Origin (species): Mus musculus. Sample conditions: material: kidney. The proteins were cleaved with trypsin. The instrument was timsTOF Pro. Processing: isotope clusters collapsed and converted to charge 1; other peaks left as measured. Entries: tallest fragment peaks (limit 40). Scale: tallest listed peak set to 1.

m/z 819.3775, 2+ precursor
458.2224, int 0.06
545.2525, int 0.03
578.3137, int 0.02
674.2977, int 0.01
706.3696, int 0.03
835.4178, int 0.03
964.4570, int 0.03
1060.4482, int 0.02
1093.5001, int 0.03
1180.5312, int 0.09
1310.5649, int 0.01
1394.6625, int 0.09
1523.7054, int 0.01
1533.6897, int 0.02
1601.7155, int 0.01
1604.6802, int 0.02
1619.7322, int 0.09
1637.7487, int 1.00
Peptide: NEK(+86.04)SEEEQSSASVK, probability 90%
Modifications: hydroxyisobutyrylation on K3; Elemental formula: C65H108N18O31; Monoisotopic mass: 1636.7428 Da; Error: -1.4 ppm; Residues the ladder does not order: S9-K14
Ion assignments:
458.22 → b3
545.25 → b4
578.31 → y6
674.30 → b5
706.37 → y7
835.42 → y8
964.46 → y9
1060.45 → b8
1093.50 → y10
1180.53 → y11
1394.66 → y12
1523.71 → y13
1637.75 → p